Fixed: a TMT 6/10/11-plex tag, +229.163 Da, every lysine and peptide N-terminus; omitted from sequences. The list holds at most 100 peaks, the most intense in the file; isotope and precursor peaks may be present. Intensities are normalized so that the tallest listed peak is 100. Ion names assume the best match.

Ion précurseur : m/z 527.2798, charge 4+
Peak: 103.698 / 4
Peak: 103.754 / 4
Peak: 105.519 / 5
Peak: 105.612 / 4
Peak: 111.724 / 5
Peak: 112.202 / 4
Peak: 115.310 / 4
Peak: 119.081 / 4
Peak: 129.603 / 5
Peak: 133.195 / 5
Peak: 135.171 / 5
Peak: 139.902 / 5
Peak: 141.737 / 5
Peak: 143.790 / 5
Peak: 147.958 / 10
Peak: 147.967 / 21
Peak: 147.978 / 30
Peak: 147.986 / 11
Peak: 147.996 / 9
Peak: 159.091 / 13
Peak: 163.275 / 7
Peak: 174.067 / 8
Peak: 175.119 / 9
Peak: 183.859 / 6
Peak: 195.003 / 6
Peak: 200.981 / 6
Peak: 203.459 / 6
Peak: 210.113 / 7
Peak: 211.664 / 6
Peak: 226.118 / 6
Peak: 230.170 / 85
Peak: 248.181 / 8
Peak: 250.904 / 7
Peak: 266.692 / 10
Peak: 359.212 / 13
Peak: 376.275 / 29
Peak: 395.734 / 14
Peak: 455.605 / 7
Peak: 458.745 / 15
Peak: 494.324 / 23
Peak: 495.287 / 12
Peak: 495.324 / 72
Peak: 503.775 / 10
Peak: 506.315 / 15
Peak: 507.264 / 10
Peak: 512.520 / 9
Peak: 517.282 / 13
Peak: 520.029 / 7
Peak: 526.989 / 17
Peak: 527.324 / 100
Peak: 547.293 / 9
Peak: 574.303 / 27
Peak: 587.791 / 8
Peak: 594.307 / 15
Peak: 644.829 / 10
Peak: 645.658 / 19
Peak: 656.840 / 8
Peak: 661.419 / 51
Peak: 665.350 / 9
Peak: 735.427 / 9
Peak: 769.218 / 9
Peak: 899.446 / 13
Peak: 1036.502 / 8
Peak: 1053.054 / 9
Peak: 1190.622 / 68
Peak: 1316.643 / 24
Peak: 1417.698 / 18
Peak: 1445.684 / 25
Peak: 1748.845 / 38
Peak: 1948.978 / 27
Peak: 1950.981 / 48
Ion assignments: y(1) 376.275, y(2)++ 266.692, y(3) 661.419, y(4)++ 395.734, y(6)++ 503.775, y(7)++ 547.293, y(8) 1190.622, b(1) 359.212, b(3) 517.282, b(4) 574.303, b(6)++ 458.745, b(9)++ 594.307, b(10) 1316.643, b(11) 1445.684, y(9)-NH3++ 665.350, a(11) 1417.698, W immonium 159.091, cleaved tag 230.170
Putative IDs:
1) EASGWRPSSEEERK | 99%
Theoretical neutral mass: 2105.0907 Da; Precursor mass error: -0.3 ppm; Share of listed intensity explained: 39%; Bond coverage: 11 of 13; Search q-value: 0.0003; Stretches of unproven order: A2-S3, W5-R6

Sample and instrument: Organism(s): Canis lupus familiaris. Conditions of this sample: strain: MDCK-II. Proteins were subjected to digestion with trypsin. The instrument was Orbitrap Fusion Lumos.